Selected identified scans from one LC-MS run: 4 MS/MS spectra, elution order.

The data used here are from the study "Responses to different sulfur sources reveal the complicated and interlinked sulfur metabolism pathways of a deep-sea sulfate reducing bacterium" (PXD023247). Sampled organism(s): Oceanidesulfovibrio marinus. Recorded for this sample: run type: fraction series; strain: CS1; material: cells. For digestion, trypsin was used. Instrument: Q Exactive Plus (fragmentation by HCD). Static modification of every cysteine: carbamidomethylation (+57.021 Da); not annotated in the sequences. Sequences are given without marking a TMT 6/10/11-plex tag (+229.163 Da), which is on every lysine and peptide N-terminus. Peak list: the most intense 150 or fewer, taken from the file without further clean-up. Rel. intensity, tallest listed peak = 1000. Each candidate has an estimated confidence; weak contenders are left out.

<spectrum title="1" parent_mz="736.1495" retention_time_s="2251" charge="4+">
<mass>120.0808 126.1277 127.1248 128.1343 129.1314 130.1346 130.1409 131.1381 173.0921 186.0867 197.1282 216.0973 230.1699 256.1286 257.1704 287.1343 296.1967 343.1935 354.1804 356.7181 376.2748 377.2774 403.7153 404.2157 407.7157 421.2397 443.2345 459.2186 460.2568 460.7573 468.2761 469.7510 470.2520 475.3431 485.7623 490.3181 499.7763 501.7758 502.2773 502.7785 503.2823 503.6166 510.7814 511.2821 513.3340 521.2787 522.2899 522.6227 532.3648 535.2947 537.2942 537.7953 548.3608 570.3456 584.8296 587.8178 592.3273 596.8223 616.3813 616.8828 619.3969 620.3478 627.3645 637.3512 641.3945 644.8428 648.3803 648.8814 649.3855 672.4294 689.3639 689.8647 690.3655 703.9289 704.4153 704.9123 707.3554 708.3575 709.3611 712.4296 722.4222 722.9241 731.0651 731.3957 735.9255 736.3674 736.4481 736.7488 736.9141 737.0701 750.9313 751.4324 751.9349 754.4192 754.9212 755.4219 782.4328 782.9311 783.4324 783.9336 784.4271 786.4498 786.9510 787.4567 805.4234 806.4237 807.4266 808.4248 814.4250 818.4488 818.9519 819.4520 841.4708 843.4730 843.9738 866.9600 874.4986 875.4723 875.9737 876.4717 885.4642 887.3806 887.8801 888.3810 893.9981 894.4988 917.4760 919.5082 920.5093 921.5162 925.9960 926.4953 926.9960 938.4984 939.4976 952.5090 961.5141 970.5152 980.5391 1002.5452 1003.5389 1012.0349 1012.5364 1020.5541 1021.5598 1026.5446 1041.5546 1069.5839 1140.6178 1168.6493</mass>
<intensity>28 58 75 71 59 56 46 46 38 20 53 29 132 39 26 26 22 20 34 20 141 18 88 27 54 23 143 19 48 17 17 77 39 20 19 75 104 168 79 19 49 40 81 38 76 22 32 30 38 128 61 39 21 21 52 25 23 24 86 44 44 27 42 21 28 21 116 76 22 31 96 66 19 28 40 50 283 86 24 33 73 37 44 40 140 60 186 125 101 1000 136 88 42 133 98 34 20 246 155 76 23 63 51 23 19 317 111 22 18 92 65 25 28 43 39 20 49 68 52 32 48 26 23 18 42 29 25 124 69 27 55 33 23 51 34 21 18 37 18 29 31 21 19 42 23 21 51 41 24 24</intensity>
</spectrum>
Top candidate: AAGYDVLTATNAGPDKPGFM(+15.99)GGK
Reliability: 99%
Other candidates: none
Calculated monoisotopic mass: 2940.5624 Da
Precursor mass error: +2.2 ppm
Cleavages seen: 15 of 22
Identified fragments: immonium F at 120.0808; reporter ion at 126.1277; reporter ion at 127.1248; reporter ion at 128.1343; reporter ion at 129.1314; reporter ion at 130.1346; reporter ion at 130.1409; reporter ion at 131.1381; int(TA) at 173.0921; int(NA) at 186.0867; int(TN) at 216.0973; tag ion at 230.1699; int(ATN) at 287.1343; y1 at 376.2748; y1 isotope at 377.2774; y7(2+) at 469.7510; y7(2+) isotope at 470.2520; y3 at 490.3181; y11(3+) at 522.2899; y11(3+) isotope at 522.6227; int(PDK) at 570.3456; b4 at 592.3273; y8-CH4SO(2+) at 616.3813; y8-CH4SO(2+) isotope at 616.8828; int(GPDK) at 627.3645; y4 at 637.3512; y8(2+) at 648.3803; y8(2+) isotope at 648.8814; y8(2+) 2nd isotope at 649.3855; b5 at 707.3554; b5 isotope at 708.3575; b5 2nd isotope at 709.3611; y10-CH4SO(2+) at 722.4222; y10-CH4SO(2+) isotope at 722.9241; y11-CH4SO(2+) at 750.9313; y11-CH4SO(2+) isotope at 751.4324; y11-CH4SO(2+) 2nd isotope at 751.9349; y10(2+) at 754.4192; y10(2+) isotope at 754.9212; y10(2+) 2nd isotope at 755.4219; y11(2+) at 782.9311; y11(2+) isotope at 783.4324; y11(2+) 2nd isotope at 783.9336; y12-CH4SO(2+) at 786.4498; y12-CH4SO(2+) isotope at 786.9510; y12-CH4SO(2+) 2nd isotope at 787.4567; b6 at 806.4237; b6 isotope at 807.4266; b6 2nd isotope at 808.4248; y12(2+) at 818.4488; y12(2+) isotope at 818.9519; y12(2+) 2nd isotope at 819.4520; y13-CH4SO(2+) at 843.4730; y13-CH4SO(2+) isotope at 843.9738; y13-NH3(2+) at 866.9600; y7-CH4SO at 874.4986; y13(2+) at 875.4723; y13(2+) isotope at 875.9737; y13(2+) 2nd isotope at 876.4717; y14-CH4SO(2+) at 893.9981; y14-CH4SO(2+) isotope at 894.4988; y14-NH3(2+) at 917.4760; b7 at 919.5082; b7 isotope at 920.5093; b7 2nd isotope at 921.5162; y14(2+) at 925.9960; y14(2+) isotope at 926.4953; y14(2+) 2nd isotope at 926.9960; y7 at 938.4984; y7 isotope at 939.4976; y15-H2O(2+) at 952.5090; y15(2+) at 961.5141; b16(2+) at 1002.5452; y16(2+) at 1012.0349; y16(2+) isotope at 1012.5364; b8 at 1020.5541; b8 isotope at 1021.5598
Probable second peptide in the scan: ANQAAEALAVAEEAQHK [z=3] - y2 at 513.3340; y3 at 641.3945; y4 at 712.4296; b6 at 814.4250; y5 at 841.4708; b7 at 885.4642; y6 at 970.5152; y7 at 1041.5546; b9 at 1069.5839; y8 at 1140.6178; b10 at 1168.6493

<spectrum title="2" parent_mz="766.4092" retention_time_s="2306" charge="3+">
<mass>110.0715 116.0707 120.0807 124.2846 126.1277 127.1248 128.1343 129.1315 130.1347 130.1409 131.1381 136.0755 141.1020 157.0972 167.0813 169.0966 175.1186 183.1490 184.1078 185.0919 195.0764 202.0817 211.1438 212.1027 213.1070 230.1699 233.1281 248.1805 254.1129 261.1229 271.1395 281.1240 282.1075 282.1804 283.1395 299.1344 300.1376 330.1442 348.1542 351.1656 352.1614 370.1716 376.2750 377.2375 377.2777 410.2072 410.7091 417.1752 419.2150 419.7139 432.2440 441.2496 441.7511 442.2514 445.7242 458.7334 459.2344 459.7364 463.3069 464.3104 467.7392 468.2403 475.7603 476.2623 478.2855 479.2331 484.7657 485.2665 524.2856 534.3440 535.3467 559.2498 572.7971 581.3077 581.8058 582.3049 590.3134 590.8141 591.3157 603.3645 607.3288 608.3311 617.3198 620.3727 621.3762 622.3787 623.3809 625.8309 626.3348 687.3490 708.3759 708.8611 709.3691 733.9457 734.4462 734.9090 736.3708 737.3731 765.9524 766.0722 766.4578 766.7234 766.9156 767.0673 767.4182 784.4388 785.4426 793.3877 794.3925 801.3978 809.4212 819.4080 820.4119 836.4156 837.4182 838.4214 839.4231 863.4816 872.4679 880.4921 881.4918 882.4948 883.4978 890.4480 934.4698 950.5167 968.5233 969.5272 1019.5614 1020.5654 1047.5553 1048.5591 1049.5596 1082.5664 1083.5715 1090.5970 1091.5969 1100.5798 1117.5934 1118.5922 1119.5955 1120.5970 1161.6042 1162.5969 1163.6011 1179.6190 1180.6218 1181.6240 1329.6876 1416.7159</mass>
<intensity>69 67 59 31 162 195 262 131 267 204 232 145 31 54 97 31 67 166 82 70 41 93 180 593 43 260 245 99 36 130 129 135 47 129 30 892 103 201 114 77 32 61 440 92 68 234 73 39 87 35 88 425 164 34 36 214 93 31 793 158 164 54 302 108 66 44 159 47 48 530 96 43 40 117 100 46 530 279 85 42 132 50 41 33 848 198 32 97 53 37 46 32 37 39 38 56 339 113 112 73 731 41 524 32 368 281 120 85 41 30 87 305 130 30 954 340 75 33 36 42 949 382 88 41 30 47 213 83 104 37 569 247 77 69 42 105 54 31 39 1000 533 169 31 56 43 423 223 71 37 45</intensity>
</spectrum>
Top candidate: FTEETPLAPNSPYSASK
Reliability: 99%
Other candidates: none
Calculated monoisotopic mass: 2296.1993 Da
Precursor mass error: +2.8 ppm
Cleavages seen: 16 of 16
Identified fragments: immonium F at 120.0807; reporter ion at 126.1277; reporter ion at 127.1248; reporter ion at 128.1343; reporter ion at 129.1315; reporter ion at 130.1347; reporter ion at 130.1409; reporter ion at 131.1381; immonium Y at 136.0755; int(AP-CO) at 141.1020; int(SP-CO) at 157.0972; int(SP-H2O) at 167.0813; int(AP) at 169.0966; int(PL-CO) at 183.1490; int(PN-CO) at 184.1078; int(SP) at 185.0919; int(NS) at 202.0817; int(PL) at 211.1438; int(PN) at 212.1027; int(PN) isotope at 213.1070; tag ion at 230.1699; int(PY-CO) at 233.1281; int(PY) at 261.1229; int(PNS-H2O) at 281.1240; int(PLA) at 282.1804; int(APN) at 283.1395; int(PNS) at 299.1344; int(PNS) isotope at 300.1376; int(SPY-H2O) at 330.1442; int(SPY) at 348.1542; int(APNS) at 370.1716; y1 at 376.2750; b1 at 377.2375; y1 isotope at 377.2777; y6-H2O(2+) at 432.2440; y6(2+) at 441.2496; y6(2+) isotope at 441.7511; y6(2+) 2nd isotope at 442.2514; y2 at 463.3069; y2 isotope at 464.3104; y7-H2O(2+) at 475.7603; y7-H2O(2+) isotope at 476.2623; b2 at 478.2855; y7(2+) at 484.7657; y7(2+) isotope at 485.2665; y3 at 534.3440; y3 isotope at 535.3467; int(PNSPY) at 559.2498; y9-H2O(2+) at 581.3077; y9-H2O(2+) isotope at 581.8058; y9-H2O(2+) 2nd isotope at 582.3049; y9(2+) at 590.3134; y9(2+) isotope at 590.8141; y9(2+) 2nd isotope at 591.3157; y4-H2O at 603.3645; b3 at 607.3288; b3 isotope at 608.3311; y10-NH3(2+) at 617.3198; y4 at 621.3762; y4 isotope at 622.3787; y4 2nd isotope at 623.3809; y10(2+) at 625.8309; y10(2+) isotope at 626.3348; a4 at 708.3759; b4 at 736.3708; b4 isotope at 737.3731; y5 at 784.4388; y5 isotope at 785.4426; a5 at 809.4212; b5-H2O at 819.4080; b5-H2O isotope at 820.4119; b5 at 837.4182; b5 isotope at 838.4214; b5 2nd isotope at 839.4231; y6-H2O at 863.4816; y6 at 881.4918; y6 isotope at 882.4948; y6 2nd isotope at 883.4978; b6 at 934.4698; y7-H2O at 950.5167; y7 at 968.5233; y7 isotope at 969.5272; a7 at 1019.5614; a7 isotope at 1020.5654; b7 at 1047.5553; b7 isotope at 1048.5591; b7 2nd isotope at 1049.5596; y8 at 1082.5664; y8 isotope at 1083.5715; a8 at 1090.5970; a8 isotope at 1091.5969; b8-H2O at 1100.5798; b8 at 1118.5922; b8 isotope at 1119.5955; b8 2nd isotope at 1120.5970; y9-H2O at 1161.6042; y9-NH3 at 1162.5969; y9-NH3 isotope at 1163.6011; y9 at 1179.6190; y9 isotope at 1180.6218; y9 2nd isotope at 1181.6240; b10 at 1329.6876; b11 at 1416.7159

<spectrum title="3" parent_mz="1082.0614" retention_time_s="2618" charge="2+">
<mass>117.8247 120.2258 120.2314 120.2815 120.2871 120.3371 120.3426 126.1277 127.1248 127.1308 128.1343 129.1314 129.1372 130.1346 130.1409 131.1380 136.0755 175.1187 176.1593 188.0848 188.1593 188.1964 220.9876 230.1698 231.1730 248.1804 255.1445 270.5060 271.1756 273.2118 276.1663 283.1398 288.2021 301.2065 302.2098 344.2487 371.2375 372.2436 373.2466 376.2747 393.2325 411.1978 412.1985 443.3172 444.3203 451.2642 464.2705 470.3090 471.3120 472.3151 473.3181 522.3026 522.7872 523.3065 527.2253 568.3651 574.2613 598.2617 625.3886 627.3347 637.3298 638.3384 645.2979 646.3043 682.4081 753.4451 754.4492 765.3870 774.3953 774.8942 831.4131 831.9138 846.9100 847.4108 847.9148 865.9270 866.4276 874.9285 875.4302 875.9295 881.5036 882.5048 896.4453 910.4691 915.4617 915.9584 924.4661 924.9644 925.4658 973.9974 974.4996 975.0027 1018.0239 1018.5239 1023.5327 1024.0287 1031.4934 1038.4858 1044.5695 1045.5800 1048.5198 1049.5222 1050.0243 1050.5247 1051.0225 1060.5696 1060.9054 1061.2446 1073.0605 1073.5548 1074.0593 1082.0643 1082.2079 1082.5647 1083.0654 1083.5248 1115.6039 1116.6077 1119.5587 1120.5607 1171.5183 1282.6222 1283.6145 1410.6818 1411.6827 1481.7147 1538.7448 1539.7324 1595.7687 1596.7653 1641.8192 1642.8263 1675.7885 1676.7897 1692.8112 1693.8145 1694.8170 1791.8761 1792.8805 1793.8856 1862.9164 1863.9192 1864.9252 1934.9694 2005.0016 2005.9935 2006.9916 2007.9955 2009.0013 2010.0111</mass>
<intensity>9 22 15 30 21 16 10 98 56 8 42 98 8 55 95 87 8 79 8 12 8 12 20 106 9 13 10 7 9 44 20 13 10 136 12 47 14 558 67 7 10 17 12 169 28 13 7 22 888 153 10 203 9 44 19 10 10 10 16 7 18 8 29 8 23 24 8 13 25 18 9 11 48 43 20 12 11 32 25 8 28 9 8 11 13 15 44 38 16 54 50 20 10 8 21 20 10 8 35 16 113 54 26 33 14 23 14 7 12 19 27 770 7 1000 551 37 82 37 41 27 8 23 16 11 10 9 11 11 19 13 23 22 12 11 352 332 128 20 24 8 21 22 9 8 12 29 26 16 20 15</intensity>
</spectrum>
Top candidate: AAVPGGAQYAPWQDAYLR
Reliability: 99%
Other candidates: none
Calculated monoisotopic mass: 2162.1112 Da
Precursor mass error: -1.4 ppm
Cleavages seen: 16 of 17
Identified fragments: reporter ion at 126.1277; reporter ion at 127.1248; reporter ion at 127.1308; reporter ion at 128.1343; reporter ion at 129.1314; reporter ion at 129.1372; reporter ion at 130.1346; reporter ion at 130.1409; reporter ion at 131.1380; immonium Y at 136.0755; y1 at 175.1187; tag ion at 230.1698; tag ion isotope at 231.1730; y2-NH3 at 271.1756; a1 at 273.2118; int(PGGA) at 283.1398; y2 at 288.2021; b1 at 301.2065; b1 isotope at 302.2098; a2 at 344.2487; b2 at 372.2436; b2 isotope at 373.2466; int(PGGAQ) at 411.1978; int(PWQ) at 412.1985; a3 at 443.3172; a3 isotope at 444.3203; y3 at 451.2642; b3 at 471.3120; b3 isotope at 472.3151; b3 2nd isotope at 473.3181; y4 at 522.3026; y4 isotope at 523.3065; int(PWQD) at 527.2253; b4 at 568.3651; int(PGGAQY) at 574.2613; int(PWQDA) at 598.2617; b5 at 625.3886; y5 at 637.3298; y5 isotope at 638.3384; b6 at 682.4081; b7 at 753.4451; b7 isotope at 754.4492; y6 at 765.3870; y15(2+) at 846.9100; y15(2+) isotope at 847.4108; y15(2+) 2nd isotope at 847.9148; b8 at 881.5036; b8 isotope at 882.5048; y16(2+) at 896.4453; y8-NH3 at 1031.4934; b9 at 1044.5695; b9 isotope at 1045.5800; y8 at 1048.5198; y8 isotope at 1049.5222; y8 2nd isotope at 1050.5247; p-H2O(2+) at 1073.0605; p-NH3(2+) at 1073.5548; p-NH3(2+) isotope at 1074.0593; p(2+) at 1082.0643; p(2+) isotope at 1082.5647; p(2+) 2nd isotope at 1083.0654; b10 at 1115.6039; b10 isotope at 1116.6077; y9 at 1119.5587; y9 isotope at 1120.5607; y10 at 1282.6222; y10 isotope at 1283.6145; y11 at 1410.6818; y11 isotope at 1411.6827; y12 at 1481.7147; y13 at 1538.7448; y14 at 1595.7687; y14 isotope at 1596.7653; b14 at 1641.8192; b14 isotope at 1642.8263; y15-NH3 at 1675.7885; y15-NH3 isotope at 1676.7897; y15 at 1692.8112; y15 isotope at 1693.8145; y15 2nd isotope at 1694.8170; y16 at 1791.8761; y16 isotope at 1792.8805; y16 2nd isotope at 1793.8856; y17 at 1862.9164; y17 isotope at 1863.9192; y17 2nd isotope at 1864.9252

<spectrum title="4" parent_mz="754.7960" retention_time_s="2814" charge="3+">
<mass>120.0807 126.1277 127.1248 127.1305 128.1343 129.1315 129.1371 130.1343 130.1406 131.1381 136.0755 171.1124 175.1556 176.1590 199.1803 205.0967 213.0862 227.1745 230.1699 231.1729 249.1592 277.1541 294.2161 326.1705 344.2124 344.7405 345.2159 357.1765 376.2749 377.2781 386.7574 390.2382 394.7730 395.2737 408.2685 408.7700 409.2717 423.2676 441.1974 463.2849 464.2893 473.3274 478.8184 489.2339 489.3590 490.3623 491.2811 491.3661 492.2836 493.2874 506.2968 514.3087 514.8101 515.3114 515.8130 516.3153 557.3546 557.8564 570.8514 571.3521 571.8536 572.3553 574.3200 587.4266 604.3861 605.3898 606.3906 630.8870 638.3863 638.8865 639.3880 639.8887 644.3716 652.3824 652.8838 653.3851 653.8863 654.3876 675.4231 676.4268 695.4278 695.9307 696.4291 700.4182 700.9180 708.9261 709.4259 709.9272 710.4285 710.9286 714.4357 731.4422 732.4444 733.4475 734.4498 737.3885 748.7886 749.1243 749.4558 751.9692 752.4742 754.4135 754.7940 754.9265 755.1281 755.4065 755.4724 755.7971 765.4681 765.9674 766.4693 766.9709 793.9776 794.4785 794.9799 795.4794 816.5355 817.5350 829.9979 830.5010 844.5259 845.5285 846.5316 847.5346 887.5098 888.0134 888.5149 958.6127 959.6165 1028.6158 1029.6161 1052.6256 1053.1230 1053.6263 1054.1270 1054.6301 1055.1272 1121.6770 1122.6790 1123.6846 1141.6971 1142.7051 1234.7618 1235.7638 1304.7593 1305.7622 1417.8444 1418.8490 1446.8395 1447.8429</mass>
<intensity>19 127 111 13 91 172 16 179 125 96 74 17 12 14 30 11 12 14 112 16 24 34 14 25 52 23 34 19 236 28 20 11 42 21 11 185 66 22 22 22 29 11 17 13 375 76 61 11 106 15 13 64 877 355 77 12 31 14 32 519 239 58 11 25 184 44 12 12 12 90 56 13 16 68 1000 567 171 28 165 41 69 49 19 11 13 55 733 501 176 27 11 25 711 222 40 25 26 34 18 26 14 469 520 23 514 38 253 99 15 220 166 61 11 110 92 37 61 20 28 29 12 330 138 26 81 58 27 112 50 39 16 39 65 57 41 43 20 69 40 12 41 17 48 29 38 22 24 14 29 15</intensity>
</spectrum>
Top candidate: KTQPDIYLLGADLK
Reliability: 99%
Other candidates: none
Calculated monoisotopic mass: 2261.3604 Da
Precursor mass error: +2.6 ppm
Cleavages seen: 12 of 13
Identified fragments: reporter ion at 126.1277; reporter ion at 127.1248; reporter ion at 127.1305; reporter ion at 128.1343; reporter ion at 129.1315; reporter ion at 129.1371; reporter ion at 130.1343; reporter ion at 130.1406; reporter ion at 131.1381; immonium Y at 136.0755; int(LG) at 171.1124; int(LL-CO) at 199.1803; int(PD) at 213.0862; int(LL) at 227.1745; tag ion at 230.1699; tag ion isotope at 231.1729; int(IY-CO) at 249.1592; int(IY) at 277.1541; b1(2+) at 294.2161; int(PDI) at 326.1705; b2(2+) at 344.7405; int(LGAD) at 357.1765; y1 at 376.2749; y1 isotope at 377.2781; int(IYL) at 390.2382; b3(2+) at 408.7700; b3(2+) isotope at 409.2717; y6(2+) at 423.2676; int(PDIY) at 489.2339; y2 at 489.3590; y2 isotope at 490.3623; y2 2nd isotope at 491.3661; b5-NH3(2+) at 506.2968; b5(2+) at 514.8101; b5(2+) isotope at 515.3114; b5(2+) 2nd isotope at 515.8130; b5(2+) 3rd isotope at 516.3153; b6(2+) at 571.3521; b6(2+) isotope at 571.8536; b6(2+) 2nd isotope at 572.3553; b1 at 587.4266; y3 at 604.3861; y3 isotope at 605.3898; y3 2nd isotope at 606.3906; b7-NH3(2+) at 644.3716; b7(2+) at 652.8838; b7(2+) isotope at 653.3851; b7(2+) 2nd isotope at 653.8863; b7(2+) 3rd isotope at 654.3876; y4 at 675.4231; y4 isotope at 676.4268; b8-H2O(2+) at 700.4182; b8-NH3(2+) at 700.9180; b8(2+) at 709.4259; b8(2+) isotope at 709.9272; b8(2+) 2nd isotope at 710.4285; b8(2+) 3rd isotope at 710.9286; y5-H2O at 714.4357; y5 at 732.4444; y5 isotope at 733.4475; y5 2nd isotope at 734.4498; p-H2O(3+) at 748.7886; p-H2O(3+) isotope at 749.1243; p-H2O(3+) 2nd isotope at 749.4558; p(3+) at 754.7940; p(3+) isotope at 755.1281; b9(2+) at 765.9674; b9(2+) isotope at 766.4693; b9(2+) 2nd isotope at 766.9709; b10(2+) at 794.4785; b10(2+) isotope at 794.9799; b10(2+) 2nd isotope at 795.4794; b3 at 816.5355; b3 isotope at 817.5350; b11(2+) at 829.9979; b11(2+) isotope at 830.5010; y6 at 845.5285; y6 isotope at 846.5316; y6 2nd isotope at 847.5346; b12(2+) at 887.5098; b12(2+) isotope at 888.0134; b12(2+) 2nd isotope at 888.5149; y7 at 958.6127; y7 isotope at 959.6165; b5 at 1028.6158; b5 isotope at 1029.6161; y8 at 1121.6770; y8 isotope at 1122.6790; y8 2nd isotope at 1123.6846; b6 at 1141.6971; b6 isotope at 1142.7051; y9 at 1234.7618; y9 isotope at 1235.7638; b7 at 1304.7593; b7 isotope at 1305.7622; b8 at 1417.8444; b8 isotope at 1418.8490; y11 at 1446.8395; y11 isotope at 1447.8429